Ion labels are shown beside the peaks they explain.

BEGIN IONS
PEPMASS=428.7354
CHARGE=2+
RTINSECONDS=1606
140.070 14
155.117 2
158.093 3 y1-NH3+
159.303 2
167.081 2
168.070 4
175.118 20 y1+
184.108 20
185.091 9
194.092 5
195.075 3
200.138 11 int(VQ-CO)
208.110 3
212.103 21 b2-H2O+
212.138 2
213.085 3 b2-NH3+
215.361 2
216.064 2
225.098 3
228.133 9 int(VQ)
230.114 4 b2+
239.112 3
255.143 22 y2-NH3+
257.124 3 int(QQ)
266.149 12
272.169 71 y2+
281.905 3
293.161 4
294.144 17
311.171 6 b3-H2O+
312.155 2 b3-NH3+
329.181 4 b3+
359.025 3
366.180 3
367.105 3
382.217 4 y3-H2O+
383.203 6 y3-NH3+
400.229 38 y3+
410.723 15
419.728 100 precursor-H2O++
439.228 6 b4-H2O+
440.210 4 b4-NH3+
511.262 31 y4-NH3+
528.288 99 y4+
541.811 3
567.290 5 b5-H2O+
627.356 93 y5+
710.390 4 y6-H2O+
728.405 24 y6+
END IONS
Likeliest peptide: QTVQQPR
Estimated confidence: secure, 99%
Alternatives: -
Elemental formula: C35H61N13O12
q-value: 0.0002

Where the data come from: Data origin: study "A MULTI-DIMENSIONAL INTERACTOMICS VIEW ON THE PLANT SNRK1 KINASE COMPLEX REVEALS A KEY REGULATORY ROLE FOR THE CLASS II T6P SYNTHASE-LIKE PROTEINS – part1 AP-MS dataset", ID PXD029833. This one is from Arabidopsis thaliana. Protein cleavage by trypsin.